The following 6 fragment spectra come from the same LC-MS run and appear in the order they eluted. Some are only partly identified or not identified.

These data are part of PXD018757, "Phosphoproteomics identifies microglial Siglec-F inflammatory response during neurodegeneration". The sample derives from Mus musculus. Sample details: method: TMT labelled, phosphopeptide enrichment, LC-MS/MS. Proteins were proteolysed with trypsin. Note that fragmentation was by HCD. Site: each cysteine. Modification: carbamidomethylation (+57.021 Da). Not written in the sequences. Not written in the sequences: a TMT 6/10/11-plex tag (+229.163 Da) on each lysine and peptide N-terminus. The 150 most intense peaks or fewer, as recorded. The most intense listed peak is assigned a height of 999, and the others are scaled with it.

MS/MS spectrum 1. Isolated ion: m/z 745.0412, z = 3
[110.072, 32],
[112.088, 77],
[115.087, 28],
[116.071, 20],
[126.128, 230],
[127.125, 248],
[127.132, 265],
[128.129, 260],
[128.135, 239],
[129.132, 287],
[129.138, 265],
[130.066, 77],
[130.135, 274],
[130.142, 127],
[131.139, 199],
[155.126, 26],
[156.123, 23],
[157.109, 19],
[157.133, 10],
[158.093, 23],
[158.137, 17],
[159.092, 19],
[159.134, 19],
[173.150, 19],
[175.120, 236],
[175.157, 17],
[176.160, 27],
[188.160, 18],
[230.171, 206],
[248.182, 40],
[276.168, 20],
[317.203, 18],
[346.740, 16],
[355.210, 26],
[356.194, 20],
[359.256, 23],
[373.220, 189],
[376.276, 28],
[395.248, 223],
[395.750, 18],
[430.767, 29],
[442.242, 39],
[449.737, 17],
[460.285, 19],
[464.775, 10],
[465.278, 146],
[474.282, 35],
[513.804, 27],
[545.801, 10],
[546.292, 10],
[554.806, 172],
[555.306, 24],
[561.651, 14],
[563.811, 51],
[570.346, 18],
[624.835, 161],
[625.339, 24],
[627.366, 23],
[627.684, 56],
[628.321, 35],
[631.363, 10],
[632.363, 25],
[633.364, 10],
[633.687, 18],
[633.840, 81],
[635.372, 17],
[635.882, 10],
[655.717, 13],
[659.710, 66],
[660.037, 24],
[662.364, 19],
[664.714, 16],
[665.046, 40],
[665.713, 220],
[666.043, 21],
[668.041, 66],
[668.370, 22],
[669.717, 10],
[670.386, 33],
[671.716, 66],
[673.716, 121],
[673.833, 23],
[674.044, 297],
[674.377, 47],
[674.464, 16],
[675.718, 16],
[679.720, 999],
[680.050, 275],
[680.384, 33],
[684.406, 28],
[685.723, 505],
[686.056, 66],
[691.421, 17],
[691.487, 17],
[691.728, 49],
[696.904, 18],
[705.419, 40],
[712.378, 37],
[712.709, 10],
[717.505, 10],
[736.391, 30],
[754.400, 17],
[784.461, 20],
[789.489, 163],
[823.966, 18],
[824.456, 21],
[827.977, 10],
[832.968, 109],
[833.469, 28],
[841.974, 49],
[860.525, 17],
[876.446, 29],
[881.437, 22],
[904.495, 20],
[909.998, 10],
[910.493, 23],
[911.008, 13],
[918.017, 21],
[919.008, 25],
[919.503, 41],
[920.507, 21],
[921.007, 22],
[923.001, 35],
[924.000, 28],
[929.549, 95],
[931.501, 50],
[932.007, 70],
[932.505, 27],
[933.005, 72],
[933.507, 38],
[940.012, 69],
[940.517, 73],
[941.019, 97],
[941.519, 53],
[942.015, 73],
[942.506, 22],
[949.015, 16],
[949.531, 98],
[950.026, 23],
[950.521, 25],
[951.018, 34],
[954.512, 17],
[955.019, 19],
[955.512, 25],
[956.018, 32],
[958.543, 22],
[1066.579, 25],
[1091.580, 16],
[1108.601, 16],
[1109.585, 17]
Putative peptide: SKDAS(+79.97)PINRWS(+79.97)PTR
Chance of being right: 99%
Precursor neutral mass: 2232.102 Da
Identified fragments: R-NH3 immonium 112.088, reporter ion 126.128, reporter ion 127.125, reporter ion 127.132, reporter ion 128.129, reporter ion 128.135, reporter ion 129.132, reporter ion 129.138, reporter ion 130.135, reporter ion 130.142, reporter ion 131.139, y1-H2O 157.109, y1-NH3 158.093, W immonium 159.092, y1 175.120, cleaved tag 230.171, y2 276.168, b1 317.203, y3-H2O 355.210, y3-NH3 356.194, y3 373.220, b3++ 395.248, b3++ M+1 395.750, b4++ 430.767, y4-H3PO4 442.242, y7-H3PO4++ 449.737, b5-H3PO4++ 465.278, b6-H3PO4++ 513.804, y9-H3PO4++ 554.806, y9-H3PO4++ M+1 555.306, b7-H3PO4++ 570.346, b8-H3PO4++ 627.366, y5-H3PO4 628.321, b2 674.464, b9-H3PO4++ 705.419, precursor-H3PO4+++ 712.378, precursor-H3PO4+++ M+1 712.709, b9++ 754.400, b3 789.489, b4 860.525, b5-H3PO4 929.549, y9-H3PO4 1108.601

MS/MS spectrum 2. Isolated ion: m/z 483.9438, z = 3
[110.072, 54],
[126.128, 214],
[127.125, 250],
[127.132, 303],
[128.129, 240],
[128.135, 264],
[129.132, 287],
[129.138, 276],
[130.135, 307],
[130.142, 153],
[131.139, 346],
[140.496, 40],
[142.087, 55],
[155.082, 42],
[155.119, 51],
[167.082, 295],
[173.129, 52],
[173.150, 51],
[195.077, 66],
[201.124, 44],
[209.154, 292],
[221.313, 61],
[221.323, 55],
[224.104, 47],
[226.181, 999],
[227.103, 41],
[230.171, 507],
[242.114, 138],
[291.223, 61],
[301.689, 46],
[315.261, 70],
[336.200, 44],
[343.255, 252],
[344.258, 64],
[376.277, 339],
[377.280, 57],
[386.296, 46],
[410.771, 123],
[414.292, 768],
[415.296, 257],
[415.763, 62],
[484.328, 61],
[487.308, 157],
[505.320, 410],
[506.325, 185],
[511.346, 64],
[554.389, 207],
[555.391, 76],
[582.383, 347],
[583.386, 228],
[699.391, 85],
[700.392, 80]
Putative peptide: LAPAVS(+79.97)PEK
Chance of being right: 99%
Precursor neutral mass: 1448.810 Da
Identified fragments: reporter ion 126.128, reporter ion 127.125, reporter ion 127.132, reporter ion 128.129, reporter ion 128.135, reporter ion 129.132, reporter ion 129.138, reporter ion 130.135, reporter ion 130.142, reporter ion 131.139, int PE 227.103, cleaved tag 230.171, y3++ 301.689, a1 315.261, y4-H3PO4++ 336.200, b1 343.255, b1 M+1 344.258, y1 376.277, y1 M+1 377.280, a2 386.296, b2 414.292, b2 M+1 415.296, y2-H2O 487.308, y2 505.320, y2 M+1 506.325, b3 511.346, a4 554.389, a4 M+1 555.391, b4 582.383, b4 M+1 583.386

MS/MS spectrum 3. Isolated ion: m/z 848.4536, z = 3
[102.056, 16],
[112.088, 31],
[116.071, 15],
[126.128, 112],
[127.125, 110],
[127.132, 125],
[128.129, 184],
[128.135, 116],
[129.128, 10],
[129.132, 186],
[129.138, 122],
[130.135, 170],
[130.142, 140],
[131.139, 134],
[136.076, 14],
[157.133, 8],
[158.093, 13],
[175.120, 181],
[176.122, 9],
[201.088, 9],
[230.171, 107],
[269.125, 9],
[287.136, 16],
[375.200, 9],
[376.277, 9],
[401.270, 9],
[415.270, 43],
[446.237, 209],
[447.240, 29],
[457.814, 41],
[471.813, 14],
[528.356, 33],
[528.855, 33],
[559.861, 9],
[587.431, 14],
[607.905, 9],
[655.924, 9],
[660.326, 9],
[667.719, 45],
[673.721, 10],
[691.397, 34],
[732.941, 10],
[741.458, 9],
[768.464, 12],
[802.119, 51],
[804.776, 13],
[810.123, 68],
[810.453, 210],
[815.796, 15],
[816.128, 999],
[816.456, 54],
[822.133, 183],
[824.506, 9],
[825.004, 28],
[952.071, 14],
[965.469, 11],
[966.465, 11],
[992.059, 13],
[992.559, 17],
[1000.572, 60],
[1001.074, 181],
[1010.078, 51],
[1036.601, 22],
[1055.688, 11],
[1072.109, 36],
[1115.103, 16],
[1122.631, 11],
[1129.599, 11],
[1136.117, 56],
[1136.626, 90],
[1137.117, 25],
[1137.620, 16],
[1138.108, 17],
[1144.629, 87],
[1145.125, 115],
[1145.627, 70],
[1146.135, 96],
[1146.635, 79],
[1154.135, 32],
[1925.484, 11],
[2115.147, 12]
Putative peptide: KQNLLAS(+79.97)REALYGDAAER
Chance of being right: 90%
Precursor neutral mass: 2542.339 Da
Identified fragments: E immonium 102.056, R-NH3 immonium 112.088, reporter ion 126.128, reporter ion 127.125, reporter ion 127.132, reporter ion 128.129, reporter ion 128.135, reporter ion 129.128, reporter ion 129.132, reporter ion 129.138, reporter ion 130.135, reporter ion 130.142, reporter ion 131.139, Y immonium 136.076, y1-NH3 158.093, y1 175.120, y1 M+1 176.122, cleaved tag 230.171, y2-NH3 287.136, y3 375.200, b3++ 415.270, y4 446.237, y4 M+1 447.240, b4++ 471.813, b5++ 528.356, b5++ M+1 528.855, b1 587.431, y12-H3PO4++ 660.326, precursor-H3PO4+++ 815.796, y9 965.469, y9 M+1 966.465, b14-H3PO4++ 1000.572

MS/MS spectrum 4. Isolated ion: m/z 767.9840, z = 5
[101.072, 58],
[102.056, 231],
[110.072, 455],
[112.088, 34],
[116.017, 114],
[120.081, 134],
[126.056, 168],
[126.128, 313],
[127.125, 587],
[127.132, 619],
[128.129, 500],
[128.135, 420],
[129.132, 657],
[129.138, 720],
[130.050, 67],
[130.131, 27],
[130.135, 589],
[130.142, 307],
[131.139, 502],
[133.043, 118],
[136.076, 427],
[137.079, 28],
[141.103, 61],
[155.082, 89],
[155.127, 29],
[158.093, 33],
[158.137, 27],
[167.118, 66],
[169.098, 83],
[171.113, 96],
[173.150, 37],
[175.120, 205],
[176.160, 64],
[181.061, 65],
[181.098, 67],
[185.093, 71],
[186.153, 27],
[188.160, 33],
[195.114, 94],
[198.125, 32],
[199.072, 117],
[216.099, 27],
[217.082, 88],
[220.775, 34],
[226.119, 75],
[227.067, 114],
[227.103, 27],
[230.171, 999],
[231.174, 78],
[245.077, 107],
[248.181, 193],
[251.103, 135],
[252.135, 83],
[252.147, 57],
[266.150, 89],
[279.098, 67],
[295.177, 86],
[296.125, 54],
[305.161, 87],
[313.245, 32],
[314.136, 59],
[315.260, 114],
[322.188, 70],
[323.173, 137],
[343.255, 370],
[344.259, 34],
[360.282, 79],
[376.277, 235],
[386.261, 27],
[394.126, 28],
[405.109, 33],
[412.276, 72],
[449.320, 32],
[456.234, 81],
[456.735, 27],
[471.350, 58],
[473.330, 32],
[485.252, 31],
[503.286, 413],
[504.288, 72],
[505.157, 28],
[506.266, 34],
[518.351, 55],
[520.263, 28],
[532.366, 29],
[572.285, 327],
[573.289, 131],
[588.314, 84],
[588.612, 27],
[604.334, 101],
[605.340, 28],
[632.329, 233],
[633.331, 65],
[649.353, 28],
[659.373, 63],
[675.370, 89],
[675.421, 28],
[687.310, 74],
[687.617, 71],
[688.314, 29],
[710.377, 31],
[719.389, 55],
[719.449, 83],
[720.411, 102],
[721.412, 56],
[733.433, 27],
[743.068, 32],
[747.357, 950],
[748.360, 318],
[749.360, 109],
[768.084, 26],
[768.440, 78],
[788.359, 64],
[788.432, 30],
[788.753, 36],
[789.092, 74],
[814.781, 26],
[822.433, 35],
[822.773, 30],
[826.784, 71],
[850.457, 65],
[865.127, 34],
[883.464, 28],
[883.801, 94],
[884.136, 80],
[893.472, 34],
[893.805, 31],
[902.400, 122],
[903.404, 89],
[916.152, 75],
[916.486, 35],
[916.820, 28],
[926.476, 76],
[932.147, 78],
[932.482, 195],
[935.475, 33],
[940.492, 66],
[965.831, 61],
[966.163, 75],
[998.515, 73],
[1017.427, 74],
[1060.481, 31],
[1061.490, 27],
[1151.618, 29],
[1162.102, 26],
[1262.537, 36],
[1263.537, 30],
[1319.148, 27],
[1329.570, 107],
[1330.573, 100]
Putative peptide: ICEDPTDSDLHKLKS(+79.97)PSQDNTDSYFR
Chance of being right: 85%
Precursor neutral mass: 3834.884 Da
Identified fragments: Q immonium 101.072, E immonium 102.056, H immonium 110.072, R-NH3 immonium 112.088, F immonium 120.081, reporter ion 126.128, reporter ion 127.125, reporter ion 127.132, reporter ion 128.129, reporter ion 128.135, reporter ion 129.132, reporter ion 129.138, reporter ion 130.131, reporter ion 130.135, reporter ion 130.142, reporter ion 131.139, C(cam) immonium 133.043, Y immonium 136.076, Y immonium M+1 137.079, y1-NH3 158.093, y1 175.120, int PS 185.093, int TD-H2O 199.072, int SQ 216.099, int TD 217.082, int ED-H2O 227.067, cleaved tag 230.171, cleaved tag M+1 231.174, int ED 245.077, int SY 251.103, int DPT-H2O 296.125, y2-NH3 305.161, int DPT 314.136, a1 315.260, y2 322.188, b1 343.255, b1 M+1 344.259, int CED 405.109, int KL 471.350, y3 485.252, b2 503.286, b2 M+1 504.288, y4 572.285, y4 M+1 573.289, a3 604.334, a3 M+1 605.340, b3 632.329, b3 M+1 633.331, y5 687.310, y5 M+1 688.314, b4 747.357, b4 M+1 748.360, b4 M+2 749.360, y6 788.359, y7 902.400, y7 M+1 903.404, b12-H2O++ 926.476, b12++ 935.475, y8 1017.427, b7 1060.481, b7 M+1 1061.490, b9 1262.537, b9 M+1 1263.537, y11 1329.570, y11 M+1 1330.573

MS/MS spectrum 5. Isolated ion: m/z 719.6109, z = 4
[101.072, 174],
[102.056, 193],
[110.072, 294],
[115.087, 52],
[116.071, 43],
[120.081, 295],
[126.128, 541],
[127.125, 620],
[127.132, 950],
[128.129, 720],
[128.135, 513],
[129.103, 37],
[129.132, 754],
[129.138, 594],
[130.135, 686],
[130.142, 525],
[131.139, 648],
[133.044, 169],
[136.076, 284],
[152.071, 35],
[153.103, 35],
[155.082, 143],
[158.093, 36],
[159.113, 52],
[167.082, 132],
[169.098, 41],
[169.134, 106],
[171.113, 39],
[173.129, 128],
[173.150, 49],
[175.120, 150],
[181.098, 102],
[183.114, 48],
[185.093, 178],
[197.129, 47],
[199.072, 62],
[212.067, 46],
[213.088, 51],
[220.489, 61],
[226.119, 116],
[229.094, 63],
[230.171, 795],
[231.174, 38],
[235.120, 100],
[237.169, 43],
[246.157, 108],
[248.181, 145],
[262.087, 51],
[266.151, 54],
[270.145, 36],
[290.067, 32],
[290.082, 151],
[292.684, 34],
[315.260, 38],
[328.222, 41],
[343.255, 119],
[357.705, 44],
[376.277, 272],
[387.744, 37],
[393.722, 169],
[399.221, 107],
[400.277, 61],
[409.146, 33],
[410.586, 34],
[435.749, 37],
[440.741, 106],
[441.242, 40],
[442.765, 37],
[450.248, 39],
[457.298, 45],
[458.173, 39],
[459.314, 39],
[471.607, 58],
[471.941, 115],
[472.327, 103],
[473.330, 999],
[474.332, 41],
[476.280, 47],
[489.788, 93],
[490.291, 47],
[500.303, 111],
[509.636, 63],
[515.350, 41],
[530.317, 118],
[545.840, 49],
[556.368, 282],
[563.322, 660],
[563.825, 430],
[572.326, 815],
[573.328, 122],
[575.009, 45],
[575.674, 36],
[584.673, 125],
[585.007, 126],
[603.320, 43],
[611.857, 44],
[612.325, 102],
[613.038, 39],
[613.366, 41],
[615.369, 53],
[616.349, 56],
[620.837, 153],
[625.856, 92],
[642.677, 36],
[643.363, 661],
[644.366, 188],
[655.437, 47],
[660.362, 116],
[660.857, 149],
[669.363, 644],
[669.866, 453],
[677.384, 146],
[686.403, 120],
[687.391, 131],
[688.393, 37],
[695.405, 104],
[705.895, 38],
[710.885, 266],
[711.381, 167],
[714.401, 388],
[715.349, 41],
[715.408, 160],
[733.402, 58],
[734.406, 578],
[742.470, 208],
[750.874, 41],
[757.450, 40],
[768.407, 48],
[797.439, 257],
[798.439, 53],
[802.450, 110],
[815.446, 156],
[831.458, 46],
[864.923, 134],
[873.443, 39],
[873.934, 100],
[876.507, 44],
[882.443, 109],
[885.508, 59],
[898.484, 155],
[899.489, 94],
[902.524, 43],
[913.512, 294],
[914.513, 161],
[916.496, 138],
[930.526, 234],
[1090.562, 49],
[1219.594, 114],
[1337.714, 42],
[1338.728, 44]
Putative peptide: IGGDAATTVNNNT(+79.97)PDFGFGGQKR
Chance of being right: 99%
Precursor neutral mass: 2874.414 Da
Identified fragments: Q immonium 101.072, F immonium 120.081, reporter ion 126.128, reporter ion 127.125, reporter ion 127.132, reporter ion 128.129, reporter ion 128.135, reporter ion 129.132, reporter ion 129.138, reporter ion 130.135, reporter ion 130.142, reporter ion 131.139, y1-NH3 158.093, y1 175.120, cleaved tag 230.171, cleaved tag M+1 231.174, a1 315.260, b1 343.255, y5++ 387.744, b2 400.277, b3 457.298, y7++ 489.788, y7++ M+1 490.291, y2-NH3 515.350, y8++ 563.322, y8++ M+1 563.825, b4 572.326, b4 M+1 573.328, y9-NH3++ 612.325, a5 615.369, y9++ 620.837, b5 643.363, b5 M+1 644.366, y10-H2O++ 660.362, y10-H2O++ M+1 660.857, y10++ 669.363, y10++ M+1 669.866, a6 686.403, y11-H3PO4++ 710.885, y11-H3PO4++ M+1 711.381, b6 714.401, precursor-NH3++++ 715.349, b6 M+1 715.408, y5-NH3 757.450, b7-H2O 797.439, b7-H2O M+1 798.439, b7 815.446, b8-H2O 898.484, b8-H2O M+1 899.489, b8 916.496, y10 1337.714, y10 M+1 1338.728

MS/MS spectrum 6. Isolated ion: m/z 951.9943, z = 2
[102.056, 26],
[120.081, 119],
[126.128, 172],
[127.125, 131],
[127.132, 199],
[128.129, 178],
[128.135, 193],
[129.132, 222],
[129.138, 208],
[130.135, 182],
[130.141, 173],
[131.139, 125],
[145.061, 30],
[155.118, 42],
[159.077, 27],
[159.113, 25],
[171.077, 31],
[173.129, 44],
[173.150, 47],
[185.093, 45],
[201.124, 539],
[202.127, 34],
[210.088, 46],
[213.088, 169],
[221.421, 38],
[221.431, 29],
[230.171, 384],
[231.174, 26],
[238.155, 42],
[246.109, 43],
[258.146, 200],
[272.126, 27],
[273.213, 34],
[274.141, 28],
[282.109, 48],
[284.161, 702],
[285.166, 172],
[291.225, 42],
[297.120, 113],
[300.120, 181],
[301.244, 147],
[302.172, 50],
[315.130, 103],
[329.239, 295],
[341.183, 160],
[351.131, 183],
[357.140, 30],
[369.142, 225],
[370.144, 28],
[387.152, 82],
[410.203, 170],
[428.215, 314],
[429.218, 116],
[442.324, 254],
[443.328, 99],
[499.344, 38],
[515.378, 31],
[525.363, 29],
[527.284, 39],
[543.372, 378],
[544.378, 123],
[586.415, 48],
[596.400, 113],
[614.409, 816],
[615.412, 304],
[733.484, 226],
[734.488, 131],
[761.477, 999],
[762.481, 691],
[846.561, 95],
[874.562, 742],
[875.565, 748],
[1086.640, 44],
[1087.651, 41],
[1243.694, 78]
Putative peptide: VLTAFLPDSSVSGTS(+79.97)L
Chance of being right: 75%
Lower-ranked matches: VLTAFLPDSS(+79.97)VSGTSL (10%); VLTAFLPDSSVS(+79.97)GTSL (5%); VLTAFLPDSSVSGT(+79.97)SL (5%)
The doubt is over which residue is modified.
Precursor neutral mass: 1901.974 Da
Identified fragments (first sequence): F immonium 120.081, reporter ion 126.128, reporter ion 127.125, reporter ion 127.132, reporter ion 128.129, reporter ion 128.135, reporter ion 129.132, reporter ion 129.138, reporter ion 130.135, reporter ion 130.141, reporter ion 131.139, int SG 145.061, int GT 159.077, int PD-CO 185.093, y2-H3PO4 201.124, y2-H3PO4 M+1 202.127, int PD 213.088, cleaved tag 230.171, cleaved tag M+1 231.174, int SGT 246.109, int SSV 274.141, int PDS-H2O 282.109, int PDS 300.120, a1 301.244, y3-H3PO4 302.172, b1 329.239, int PDSS 387.152, b2 442.324, b2 M+1 443.328, a3 515.378, b3-H2O 525.363, b3 543.372, b3 M+1 544.378, a4 586.415, b4-H2O 596.400, b4 614.409, b4 M+1 615.412, a5 733.484, a5 M+1 734.488, b5 761.477, b5 M+1 762.481, a6 846.561, b6 874.562, b6 M+1 875.565, b8 1086.640, b8 M+1 1087.651